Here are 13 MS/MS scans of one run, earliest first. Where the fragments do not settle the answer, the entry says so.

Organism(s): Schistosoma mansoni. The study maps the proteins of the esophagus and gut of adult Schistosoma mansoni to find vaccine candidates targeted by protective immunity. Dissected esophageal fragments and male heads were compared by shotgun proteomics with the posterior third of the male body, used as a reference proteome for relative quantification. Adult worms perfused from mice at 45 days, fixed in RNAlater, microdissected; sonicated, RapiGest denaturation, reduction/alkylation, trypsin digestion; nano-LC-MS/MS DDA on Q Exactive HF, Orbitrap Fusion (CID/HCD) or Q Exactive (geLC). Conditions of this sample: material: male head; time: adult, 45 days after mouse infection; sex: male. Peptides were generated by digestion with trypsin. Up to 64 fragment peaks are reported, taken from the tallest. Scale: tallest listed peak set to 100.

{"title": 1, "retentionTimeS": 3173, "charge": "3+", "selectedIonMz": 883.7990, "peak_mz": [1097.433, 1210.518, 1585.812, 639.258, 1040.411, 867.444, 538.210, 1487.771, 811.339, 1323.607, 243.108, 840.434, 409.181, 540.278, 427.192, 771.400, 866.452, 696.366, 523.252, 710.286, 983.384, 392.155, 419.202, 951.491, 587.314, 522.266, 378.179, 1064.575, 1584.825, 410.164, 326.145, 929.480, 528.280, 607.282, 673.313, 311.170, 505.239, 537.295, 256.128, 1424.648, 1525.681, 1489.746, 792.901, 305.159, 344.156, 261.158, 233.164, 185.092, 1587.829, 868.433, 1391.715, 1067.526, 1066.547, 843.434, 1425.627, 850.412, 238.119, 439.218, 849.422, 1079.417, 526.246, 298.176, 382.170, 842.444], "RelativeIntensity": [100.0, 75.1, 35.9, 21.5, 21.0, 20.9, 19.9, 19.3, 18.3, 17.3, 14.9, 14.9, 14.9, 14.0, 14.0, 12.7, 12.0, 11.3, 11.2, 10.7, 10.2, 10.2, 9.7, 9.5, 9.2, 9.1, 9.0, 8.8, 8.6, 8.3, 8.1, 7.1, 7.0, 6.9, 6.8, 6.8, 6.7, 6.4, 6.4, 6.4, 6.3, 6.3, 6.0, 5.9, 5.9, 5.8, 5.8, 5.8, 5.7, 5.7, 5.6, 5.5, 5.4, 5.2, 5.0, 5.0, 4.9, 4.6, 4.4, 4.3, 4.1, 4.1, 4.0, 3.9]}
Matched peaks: 587.314 (y5+) | 771.400 (y7+) | 842.444 (y8+) | 929.480 (y9+) | 1066.547 (y10+) | 1487.771 (y14+) | 1584.825 (y15+) | 792.901 (y15++) | 528.280 (b5+) | 696.366 (b7+) | 951.491 (b10+) | 1064.575 (b11+) | 840.434 (y16-H2O++) | 185.092 (b3-NH3++) | 256.128 (b5-NH3++)
Best candidate: KQEAAPAPSALPPPVQHSAPSPQSQK picked at isotope +1
Conf.: high, 90%
Calculated monoisotopic mass: 2647.3718 Da
Bond coverage: 10 of 25
Protein match: Synaptobrevin, putative/Pfam:PF00957 (A0A3Q0KKK3)
Precursor neutral mass: 2648.375 Da (M+1 peak)

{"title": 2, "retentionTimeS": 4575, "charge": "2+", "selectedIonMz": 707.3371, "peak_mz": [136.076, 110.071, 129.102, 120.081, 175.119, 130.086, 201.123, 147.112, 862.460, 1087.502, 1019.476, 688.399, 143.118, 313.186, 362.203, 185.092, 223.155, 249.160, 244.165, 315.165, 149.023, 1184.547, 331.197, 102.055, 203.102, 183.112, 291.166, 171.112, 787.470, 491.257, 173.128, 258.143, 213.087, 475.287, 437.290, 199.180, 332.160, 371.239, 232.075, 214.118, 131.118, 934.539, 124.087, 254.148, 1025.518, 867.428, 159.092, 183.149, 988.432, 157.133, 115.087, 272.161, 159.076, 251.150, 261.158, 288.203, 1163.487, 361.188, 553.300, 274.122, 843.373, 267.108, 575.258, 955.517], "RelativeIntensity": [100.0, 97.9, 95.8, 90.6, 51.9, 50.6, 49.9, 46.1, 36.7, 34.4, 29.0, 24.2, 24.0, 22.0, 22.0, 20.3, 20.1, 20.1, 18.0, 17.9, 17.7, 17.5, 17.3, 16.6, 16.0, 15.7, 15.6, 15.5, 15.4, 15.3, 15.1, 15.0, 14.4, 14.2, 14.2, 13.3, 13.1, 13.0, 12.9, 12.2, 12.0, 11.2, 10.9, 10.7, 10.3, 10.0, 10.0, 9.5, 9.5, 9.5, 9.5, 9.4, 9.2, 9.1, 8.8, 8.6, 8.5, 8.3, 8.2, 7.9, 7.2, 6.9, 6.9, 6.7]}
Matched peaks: 175.119 (y1+) | 843.373 (y6+) | 1087.502 (y8+) | 1184.547 (y9+) | 102.055 (a1+) | 201.123 (a2+) | 332.160 (internal PFS) | 110.071 (immonium H) | 120.081 (immonium F) | 159.092 (immonium W)
Best candidate: EVPPFSEEHWR picked at isotope +1
Conf.: low, 40%
Precursor neutral mass: 1412.660 Da (M+1 peak)

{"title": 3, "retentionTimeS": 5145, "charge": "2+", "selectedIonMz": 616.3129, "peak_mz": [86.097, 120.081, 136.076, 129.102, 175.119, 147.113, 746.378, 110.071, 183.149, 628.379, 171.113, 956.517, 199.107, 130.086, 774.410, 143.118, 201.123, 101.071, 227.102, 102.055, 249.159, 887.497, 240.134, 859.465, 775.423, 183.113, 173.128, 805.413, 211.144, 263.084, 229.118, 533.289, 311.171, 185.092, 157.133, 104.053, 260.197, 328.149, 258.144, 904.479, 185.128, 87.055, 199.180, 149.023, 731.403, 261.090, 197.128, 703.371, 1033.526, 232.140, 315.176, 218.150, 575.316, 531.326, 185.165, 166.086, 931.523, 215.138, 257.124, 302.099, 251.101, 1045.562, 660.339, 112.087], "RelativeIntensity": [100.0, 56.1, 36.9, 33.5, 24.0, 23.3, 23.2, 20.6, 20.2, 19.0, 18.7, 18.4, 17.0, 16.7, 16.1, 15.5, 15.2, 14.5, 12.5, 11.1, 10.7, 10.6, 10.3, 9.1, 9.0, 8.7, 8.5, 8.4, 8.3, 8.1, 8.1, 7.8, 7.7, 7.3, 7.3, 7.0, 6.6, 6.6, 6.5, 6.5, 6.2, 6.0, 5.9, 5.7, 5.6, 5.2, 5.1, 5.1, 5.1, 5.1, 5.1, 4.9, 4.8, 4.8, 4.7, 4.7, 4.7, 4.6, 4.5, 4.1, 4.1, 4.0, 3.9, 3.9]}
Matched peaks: 147.113 (y1+) | 260.197 (y2+) | 805.413 (y7+) | 904.479 (y8+) | 1033.526 (y9+) | 199.107 (b2+) | 328.149 (b3+) | 129.102 (y1-H2O+) | 130.086 (y1-NH3+) | 171.113 (a2+) | 302.099 (internal GDE) | 86.097 (immonium L/I) | 102.055 (immonium E) | 104.053 (immonium M)
Best candidate: TPEVGDEMLLK
Conf.: moderate, 80%
Precursor neutral mass: 1230.611 Da

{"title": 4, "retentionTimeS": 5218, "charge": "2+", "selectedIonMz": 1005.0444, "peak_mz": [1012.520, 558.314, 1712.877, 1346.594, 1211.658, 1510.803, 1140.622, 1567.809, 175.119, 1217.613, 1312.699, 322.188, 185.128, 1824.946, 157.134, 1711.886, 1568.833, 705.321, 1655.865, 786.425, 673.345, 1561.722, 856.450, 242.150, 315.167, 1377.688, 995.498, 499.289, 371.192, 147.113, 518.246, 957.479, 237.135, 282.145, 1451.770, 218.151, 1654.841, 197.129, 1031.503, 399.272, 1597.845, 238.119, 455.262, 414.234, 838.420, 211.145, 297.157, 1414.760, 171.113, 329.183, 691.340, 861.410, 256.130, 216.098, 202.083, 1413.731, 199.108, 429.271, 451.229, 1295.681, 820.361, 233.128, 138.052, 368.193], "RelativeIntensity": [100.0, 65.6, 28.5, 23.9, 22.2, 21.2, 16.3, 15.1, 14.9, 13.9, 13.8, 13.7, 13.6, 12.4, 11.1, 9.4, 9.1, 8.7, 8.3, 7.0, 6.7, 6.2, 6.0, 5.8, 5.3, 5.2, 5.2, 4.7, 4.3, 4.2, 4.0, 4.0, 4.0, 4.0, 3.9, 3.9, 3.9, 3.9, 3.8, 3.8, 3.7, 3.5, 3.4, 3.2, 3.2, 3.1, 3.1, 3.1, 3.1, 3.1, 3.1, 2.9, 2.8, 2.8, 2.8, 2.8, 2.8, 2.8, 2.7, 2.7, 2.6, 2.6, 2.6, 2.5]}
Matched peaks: 175.119 (y1+) | 322.188 (y2+) | 558.314 (y4+) | 673.345 (y5+) | 786.425 (y6+) | 1012.520 (y8+) | 1140.622 (y9+) | 1211.658 (y10+) | 1312.699 (y11+) | 1413.731 (y12+) | 1510.803 (y13+) | 1567.809 (y14+) | 1654.841 (y15+) | 1711.886 (y16+) | 856.450 (y16++) | 1824.946 (y17+) | 185.128 (b2+) | 499.289 (b6+) | 1451.770 (b15+) | 995.498 (y8-NH3+) | 1295.681 (y11-NH3+) | 157.134 (a2+) | 171.113 (internal IG) | 199.108 (internal PT) | 202.083 (internal GSG) | 237.135 (internal HV) | 238.119 (internal GPT-H2O) | 256.130 (internal GPT) | 315.167 (internal IGSG) | 371.192 (internal PTTA) | 691.340 (internal PEIDHV)
Best candidate: AIIGSGPTTAKPEIDHVFR
Conf.: very high, 99%
Calculated monoisotopic mass: 2008.0742 Da
Bond coverage: 15 of 18
Protein match: Dolichyl-diphosphooligosaccharide--protein glycosyltransferase subunit 2 (G4LWX4)
Precursor neutral mass: 2008.074 Da
Termini: one end was not made by the enzyme

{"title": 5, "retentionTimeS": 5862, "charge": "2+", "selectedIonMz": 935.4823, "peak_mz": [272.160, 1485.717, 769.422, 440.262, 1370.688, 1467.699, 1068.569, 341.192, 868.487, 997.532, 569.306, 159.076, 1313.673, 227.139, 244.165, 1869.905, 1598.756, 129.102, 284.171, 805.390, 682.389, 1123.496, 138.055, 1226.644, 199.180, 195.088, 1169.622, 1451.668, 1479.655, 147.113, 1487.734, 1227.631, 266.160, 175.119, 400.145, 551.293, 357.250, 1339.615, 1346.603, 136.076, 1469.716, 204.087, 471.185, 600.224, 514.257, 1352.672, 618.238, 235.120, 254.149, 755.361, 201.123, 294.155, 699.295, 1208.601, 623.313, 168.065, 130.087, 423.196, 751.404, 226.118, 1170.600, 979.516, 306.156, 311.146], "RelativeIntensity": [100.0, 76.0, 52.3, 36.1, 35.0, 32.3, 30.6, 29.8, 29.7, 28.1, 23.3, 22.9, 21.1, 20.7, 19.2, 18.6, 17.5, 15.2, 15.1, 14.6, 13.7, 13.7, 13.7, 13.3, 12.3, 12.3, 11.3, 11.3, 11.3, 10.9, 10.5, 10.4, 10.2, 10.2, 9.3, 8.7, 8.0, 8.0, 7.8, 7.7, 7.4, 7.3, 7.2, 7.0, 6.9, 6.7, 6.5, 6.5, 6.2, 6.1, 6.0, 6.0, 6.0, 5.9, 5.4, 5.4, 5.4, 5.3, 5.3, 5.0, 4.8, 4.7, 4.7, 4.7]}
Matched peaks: 147.113 (y1+) | 284.171 (y2+) | 341.192 (y3+) | 440.262 (y4+) | 569.306 (y5+) | 682.389 (y6+) | 769.422 (y7+) | 868.487 (y8+) | 997.532 (y9+) | 1068.569 (y10+) | 1169.622 (y11+) | 1226.644 (y12+) | 1313.673 (y13+) | 1370.688 (y14+) | 1485.717 (y15+) | 159.076 (b2+) | 272.160 (b3+) | 129.102 (y1-H2O+) | 130.087 (y1-NH3+) | 266.160 (y2-H2O+) | 551.293 (y5-H2O+) | 751.404 (y7-H2O+) | 979.516 (y9-H2O+) | 1352.672 (y14-H2O+) | 1467.699 (y15-H2O+) | 254.149 (b3-H2O+) | 244.165 (a3+) | 195.088 (internal GH) | 201.123 (internal SL) | 294.155 (internal VGH) | 423.196 (internal EVGH)
Best candidate: TGLIN[+0.9840]GSGTAEVSLEVGHK
Conf.: very high, 99%
Calculated monoisotopic mass: 1868.9480 Da
Bond coverage: 17 of 18
Protein match: Pyruvate kinase (A0A3Q0KH21)
Precursor neutral mass: 1868.950 Da

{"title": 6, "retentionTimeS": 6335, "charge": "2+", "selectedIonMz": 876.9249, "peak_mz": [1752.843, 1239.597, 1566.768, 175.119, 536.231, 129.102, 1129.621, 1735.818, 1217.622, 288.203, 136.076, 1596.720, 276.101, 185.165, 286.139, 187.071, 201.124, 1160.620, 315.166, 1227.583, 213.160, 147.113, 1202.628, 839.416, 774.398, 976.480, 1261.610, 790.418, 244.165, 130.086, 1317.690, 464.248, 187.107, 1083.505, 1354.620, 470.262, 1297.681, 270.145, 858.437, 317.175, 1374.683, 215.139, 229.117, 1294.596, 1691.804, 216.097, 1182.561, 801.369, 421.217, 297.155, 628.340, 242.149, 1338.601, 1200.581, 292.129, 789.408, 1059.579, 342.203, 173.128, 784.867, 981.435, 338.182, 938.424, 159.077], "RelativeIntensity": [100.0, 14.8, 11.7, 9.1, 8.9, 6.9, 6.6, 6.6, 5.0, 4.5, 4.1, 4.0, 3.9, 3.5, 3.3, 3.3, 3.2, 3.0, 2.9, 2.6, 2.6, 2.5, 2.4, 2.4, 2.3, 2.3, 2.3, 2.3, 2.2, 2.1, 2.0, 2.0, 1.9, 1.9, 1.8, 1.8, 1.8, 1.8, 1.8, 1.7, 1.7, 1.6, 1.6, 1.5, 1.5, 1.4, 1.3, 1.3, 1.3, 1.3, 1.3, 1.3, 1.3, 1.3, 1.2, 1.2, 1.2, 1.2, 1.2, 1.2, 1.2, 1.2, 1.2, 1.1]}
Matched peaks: 175.119 (y1+) | 839.416 (y7+) | 976.480 (y8+) | 1217.622 (y10+) | 1354.620 (y11+) | 1566.768 (y13+) | 187.071 (b2+) | 286.139 (b3+) | 536.231 (b5+) | 1227.583 (b11+) | 1200.581 (y10-NH3+) | 159.077 (a2+) | 1752.843 (precursor+)
Best candidate: GEVLDLQHGQQFFGR with a sodium ion in place of a proton (+21.982 Da); the site is not settled
Conf.: high, 90%
Precursor neutral mass: 1751.835 Da

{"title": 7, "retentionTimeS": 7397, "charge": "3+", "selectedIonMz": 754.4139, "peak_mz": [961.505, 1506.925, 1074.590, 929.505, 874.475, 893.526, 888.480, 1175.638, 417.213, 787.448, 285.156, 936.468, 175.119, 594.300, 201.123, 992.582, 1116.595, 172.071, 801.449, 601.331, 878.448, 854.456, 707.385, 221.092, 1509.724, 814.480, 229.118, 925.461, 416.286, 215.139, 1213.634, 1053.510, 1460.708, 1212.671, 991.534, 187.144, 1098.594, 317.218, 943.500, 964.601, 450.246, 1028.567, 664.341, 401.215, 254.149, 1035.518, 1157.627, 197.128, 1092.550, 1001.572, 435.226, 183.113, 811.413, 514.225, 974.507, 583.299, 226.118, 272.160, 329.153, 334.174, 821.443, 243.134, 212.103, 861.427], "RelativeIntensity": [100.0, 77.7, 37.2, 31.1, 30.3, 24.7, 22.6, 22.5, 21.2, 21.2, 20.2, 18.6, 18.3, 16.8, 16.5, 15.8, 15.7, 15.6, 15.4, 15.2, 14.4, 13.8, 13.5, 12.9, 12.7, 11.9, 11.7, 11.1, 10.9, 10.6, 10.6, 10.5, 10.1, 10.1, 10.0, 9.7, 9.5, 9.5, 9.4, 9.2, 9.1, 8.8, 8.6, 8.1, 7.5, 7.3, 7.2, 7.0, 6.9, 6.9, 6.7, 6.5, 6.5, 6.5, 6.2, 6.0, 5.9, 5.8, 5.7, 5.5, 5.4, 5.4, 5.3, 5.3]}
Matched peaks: 317.218 (y3+) | 416.286 (y4+) | 814.480 (y8+) | 929.505 (y9+) | 1028.567 (y10+) | 1157.627 (y11+) | 172.071 (b2+) | 285.156 (b3+) | 878.448 (b8+) | 991.534 (b9+) | 861.427 (b8-NH3+) | 974.507 (b9-NH3+)
Best candidate: NGILTNHQIIEVN[+0.9840]GQNVVGLK
Conf.: very high, 98%
Calculated monoisotopic mass: 2260.2175 Da
Bond coverage: 10 of 20
Protein match: Putative syntenin (G4VM57)
Precursor neutral mass: 2260.220 Da

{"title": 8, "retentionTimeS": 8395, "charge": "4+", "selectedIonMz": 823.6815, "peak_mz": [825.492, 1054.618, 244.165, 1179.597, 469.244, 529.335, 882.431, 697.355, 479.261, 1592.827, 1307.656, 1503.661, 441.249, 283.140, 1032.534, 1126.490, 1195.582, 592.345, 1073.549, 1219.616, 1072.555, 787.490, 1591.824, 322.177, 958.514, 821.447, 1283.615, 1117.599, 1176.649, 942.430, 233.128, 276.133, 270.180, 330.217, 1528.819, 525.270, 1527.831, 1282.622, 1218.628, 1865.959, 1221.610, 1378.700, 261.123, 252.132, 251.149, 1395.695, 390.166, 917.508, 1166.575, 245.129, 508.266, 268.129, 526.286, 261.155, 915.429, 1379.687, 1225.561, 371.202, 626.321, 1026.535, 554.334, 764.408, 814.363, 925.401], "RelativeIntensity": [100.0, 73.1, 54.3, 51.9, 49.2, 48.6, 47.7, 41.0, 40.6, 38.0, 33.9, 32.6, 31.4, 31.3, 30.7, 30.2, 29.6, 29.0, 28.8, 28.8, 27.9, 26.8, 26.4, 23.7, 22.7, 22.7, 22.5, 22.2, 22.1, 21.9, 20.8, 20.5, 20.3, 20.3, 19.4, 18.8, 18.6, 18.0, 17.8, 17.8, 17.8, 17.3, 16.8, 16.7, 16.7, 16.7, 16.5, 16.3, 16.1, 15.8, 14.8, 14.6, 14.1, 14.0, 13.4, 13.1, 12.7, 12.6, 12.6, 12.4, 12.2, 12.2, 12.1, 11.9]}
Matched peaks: 371.202 (y3+) | 508.266 (y4+) | 1195.582 (y10+) | 1282.622 (y11+) | 1395.695 (y12+) | 1591.824 (y14+) | 787.490 (b7+) | 1176.649 (b10+) | 1218.628 (y11-CH4SO+) | 1378.700 (y12-NH3+) | 1527.831 (y14-CH4SO+) | 1283.615 (y11+ isotope) | 1592.827 (y14+ isotope)
Best candidate: KHTLPPLPYEPNALEPVISGEIM[+15.9949]QLHHSK
Conf.: high, 90%
Calculated monoisotopic mass: 3290.7122 Da
Bond coverage: 8 of 28
Protein match: Superoxide dismutase (G4VSQ5)
Precursor neutral mass: 3290.697 Da
Termini: one end was not made by the enzyme

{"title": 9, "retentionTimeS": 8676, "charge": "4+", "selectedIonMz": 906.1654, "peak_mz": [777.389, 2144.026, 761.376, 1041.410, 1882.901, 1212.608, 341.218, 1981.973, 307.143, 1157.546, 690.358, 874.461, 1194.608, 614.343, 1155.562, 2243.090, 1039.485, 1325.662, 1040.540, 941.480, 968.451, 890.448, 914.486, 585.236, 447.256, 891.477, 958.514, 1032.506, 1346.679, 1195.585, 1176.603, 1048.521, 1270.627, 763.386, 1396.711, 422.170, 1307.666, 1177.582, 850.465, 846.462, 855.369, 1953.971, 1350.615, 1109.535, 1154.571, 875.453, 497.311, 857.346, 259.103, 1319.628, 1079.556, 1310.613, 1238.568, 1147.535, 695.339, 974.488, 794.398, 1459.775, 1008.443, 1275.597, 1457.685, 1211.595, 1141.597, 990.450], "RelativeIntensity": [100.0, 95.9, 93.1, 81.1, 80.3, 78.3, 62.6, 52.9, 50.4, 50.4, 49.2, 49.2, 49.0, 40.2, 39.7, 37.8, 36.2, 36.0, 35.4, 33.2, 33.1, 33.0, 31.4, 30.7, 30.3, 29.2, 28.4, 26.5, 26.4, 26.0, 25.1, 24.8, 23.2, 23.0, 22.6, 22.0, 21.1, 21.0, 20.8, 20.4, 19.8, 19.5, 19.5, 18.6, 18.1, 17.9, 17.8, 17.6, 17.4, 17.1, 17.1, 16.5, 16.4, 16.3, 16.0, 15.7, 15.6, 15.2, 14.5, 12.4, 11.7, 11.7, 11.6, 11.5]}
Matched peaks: 307.143 (y2+) | 422.170 (y3+) | 585.236 (y4+) | 857.346 (y7+) | 614.343 (b6+) | 761.376 (b7+) | 874.461 (b8+) | 2144.026 (b20+) | 846.462 (a8+)
Best candidate: RPFGVGM[+15.9949]LVTGC[+57.0215]DALGPHVYYLC[+57.0215]PSSNAYDC[+57.0215]K picked at isotope +1
Conf.: high, 90%
Calculated monoisotopic mass: 3619.6357 Da
Bond coverage: 8 of 31
Protein match: Proteasome subunit alpha type (A0A5K4F0M9)
Precursor neutral mass: 3620.632 Da (M+1 peak)

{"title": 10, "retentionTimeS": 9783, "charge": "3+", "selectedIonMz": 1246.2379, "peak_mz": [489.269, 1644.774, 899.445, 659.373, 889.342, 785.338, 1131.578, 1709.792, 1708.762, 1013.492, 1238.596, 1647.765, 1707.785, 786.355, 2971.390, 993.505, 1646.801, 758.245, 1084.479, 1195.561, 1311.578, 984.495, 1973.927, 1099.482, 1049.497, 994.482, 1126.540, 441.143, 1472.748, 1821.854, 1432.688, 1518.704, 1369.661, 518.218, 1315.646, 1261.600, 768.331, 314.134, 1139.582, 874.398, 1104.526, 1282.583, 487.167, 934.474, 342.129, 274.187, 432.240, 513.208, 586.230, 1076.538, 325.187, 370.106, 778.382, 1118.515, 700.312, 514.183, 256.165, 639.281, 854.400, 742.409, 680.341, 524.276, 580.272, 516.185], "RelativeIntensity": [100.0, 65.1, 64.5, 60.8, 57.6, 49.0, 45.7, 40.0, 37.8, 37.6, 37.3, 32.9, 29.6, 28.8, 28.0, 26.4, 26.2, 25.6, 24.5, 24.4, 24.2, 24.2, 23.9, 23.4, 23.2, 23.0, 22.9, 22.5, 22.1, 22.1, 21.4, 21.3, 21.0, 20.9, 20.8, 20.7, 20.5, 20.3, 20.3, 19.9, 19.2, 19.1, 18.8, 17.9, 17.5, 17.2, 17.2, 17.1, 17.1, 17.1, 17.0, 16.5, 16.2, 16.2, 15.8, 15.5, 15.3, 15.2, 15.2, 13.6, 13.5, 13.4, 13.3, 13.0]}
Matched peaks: 432.240 (y4+) | 489.269 (y5+) | 659.373 (y7+) | 934.474 (y9+) | 1049.497 (y10+) | 1311.578 (y12+) | 1708.762 (y15+) | 256.165 (b3+) | 742.409 (y8-CH4SO+) | 1644.774 (y15-CH4SO+)
Best candidate: AALDDDGASSIGGGGGYHSIINPNWDFN[+0.9840]QM[+15.9949]GIGGLDK
Conf.: low, 50%
Not ruled out: AALDDDGASSIGGGGGYHSIINPNWDFNQM[+15.9949]GIGGLDK picked at isotope +1 (very low, 10%)
A deamidated peptide is hard to tell from a heavier isotope of the unmodified one.
Precursor neutral mass: 3735.692 Da

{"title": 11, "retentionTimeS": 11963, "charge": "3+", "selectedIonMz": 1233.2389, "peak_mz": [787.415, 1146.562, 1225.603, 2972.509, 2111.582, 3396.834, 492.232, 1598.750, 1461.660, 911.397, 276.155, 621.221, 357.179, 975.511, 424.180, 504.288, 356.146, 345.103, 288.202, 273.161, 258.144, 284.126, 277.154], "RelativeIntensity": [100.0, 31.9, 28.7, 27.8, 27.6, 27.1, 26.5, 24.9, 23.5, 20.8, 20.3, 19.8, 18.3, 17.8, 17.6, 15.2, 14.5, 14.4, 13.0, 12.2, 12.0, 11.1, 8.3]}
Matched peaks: 276.155 (y2+) | 492.232 (y4+) | 787.415 (y7+) | 1146.562 (y11+) | 345.103 (b3+) | 621.221 (b5+) | 258.144 (y2-H2O+)
Best candidate: NDDFEWAVIKPDVYATIM[+15.9949]DFYSSGQPVVSEEK picked at isotope +2
Conf.: low, 55%
Precursor neutral mass: 3696.695 Da (M+2 peak)

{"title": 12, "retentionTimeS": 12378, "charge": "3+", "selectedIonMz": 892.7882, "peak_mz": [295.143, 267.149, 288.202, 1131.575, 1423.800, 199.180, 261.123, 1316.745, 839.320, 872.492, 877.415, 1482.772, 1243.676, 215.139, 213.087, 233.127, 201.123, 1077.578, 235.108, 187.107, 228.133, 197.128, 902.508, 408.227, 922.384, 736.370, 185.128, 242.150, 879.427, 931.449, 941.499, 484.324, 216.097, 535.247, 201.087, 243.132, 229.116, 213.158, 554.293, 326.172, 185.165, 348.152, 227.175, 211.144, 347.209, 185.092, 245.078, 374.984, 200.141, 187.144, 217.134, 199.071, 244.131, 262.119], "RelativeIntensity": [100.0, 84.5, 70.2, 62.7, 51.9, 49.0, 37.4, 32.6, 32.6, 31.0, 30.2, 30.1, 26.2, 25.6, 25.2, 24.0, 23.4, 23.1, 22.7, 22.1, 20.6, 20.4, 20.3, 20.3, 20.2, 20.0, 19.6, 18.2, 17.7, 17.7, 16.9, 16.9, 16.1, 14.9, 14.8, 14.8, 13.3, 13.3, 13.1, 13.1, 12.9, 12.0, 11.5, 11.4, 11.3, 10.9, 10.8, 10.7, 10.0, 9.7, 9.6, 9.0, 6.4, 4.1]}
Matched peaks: 288.202 (y2+) | 902.508 (y8+) | 1131.575 (y10+) | 1482.772 (y13+) | 295.143 (b2+) | 408.227 (b3+) | 879.427 (b15-NH3++) | 267.149 (a2+)
Best candidate: FFLIEDMANLTHLNDASVLEN[+0.9840]LR
Conf.: low, 60%
Precursor neutral mass: 2675.343 Da

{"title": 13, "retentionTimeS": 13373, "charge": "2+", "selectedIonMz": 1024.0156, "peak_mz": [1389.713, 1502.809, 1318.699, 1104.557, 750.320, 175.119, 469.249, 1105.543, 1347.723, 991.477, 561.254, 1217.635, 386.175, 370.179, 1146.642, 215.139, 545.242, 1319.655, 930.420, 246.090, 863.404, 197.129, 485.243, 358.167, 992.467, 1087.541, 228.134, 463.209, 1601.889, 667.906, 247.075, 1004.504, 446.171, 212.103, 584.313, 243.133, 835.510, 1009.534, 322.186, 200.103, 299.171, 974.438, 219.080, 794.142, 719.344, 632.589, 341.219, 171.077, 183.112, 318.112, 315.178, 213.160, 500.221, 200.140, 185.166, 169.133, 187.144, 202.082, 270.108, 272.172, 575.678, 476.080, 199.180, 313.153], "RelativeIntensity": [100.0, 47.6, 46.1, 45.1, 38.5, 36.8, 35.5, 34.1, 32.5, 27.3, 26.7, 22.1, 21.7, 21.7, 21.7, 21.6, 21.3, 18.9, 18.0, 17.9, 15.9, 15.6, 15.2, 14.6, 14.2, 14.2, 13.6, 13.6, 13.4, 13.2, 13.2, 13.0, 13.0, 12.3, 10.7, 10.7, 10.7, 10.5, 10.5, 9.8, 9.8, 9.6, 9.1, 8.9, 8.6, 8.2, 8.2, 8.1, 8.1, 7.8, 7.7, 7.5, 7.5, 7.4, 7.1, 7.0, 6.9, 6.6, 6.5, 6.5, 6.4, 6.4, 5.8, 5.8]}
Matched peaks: 175.119 (y1+) | 463.209 (y3+) | 750.320 (y6+) | 863.404 (y7+) | 991.477 (y8+) | 1104.557 (y9+) | 1217.635 (y10+) | 1318.699 (y11+) | 1389.713 (y12+) | 1502.809 (y13+) | 1601.889 (y14+) | 247.075 (b2+) | 318.112 (b3+) | 446.171 (b4+) | 545.242 (b5+) | 974.438 (y8-NH3+) | 1087.541 (y9-NH3+) | 219.080 (a2+) | 185.166 (internal VL-CO) | 187.144 (internal TL-CO) | 197.129 (internal TL-H2O) | 200.103 (internal AQ) | 200.140 (internal QV-CO) | 213.160 (internal VL) | 215.139 (internal TL) | 228.134 (internal QV) | 299.171 (internal AQV) | 341.219 (internal QVL)
Best candidate: N[+0.9840]MAQVLATLLQLGTEC[+57.0215]QR
Conf.: very high, 98%
Calculated monoisotopic mass: 2046.0238 Da
Bond coverage: 13 of 17
Protein match: Calponin (A0A3Q0KL35)
Precursor neutral mass: 2046.017 Da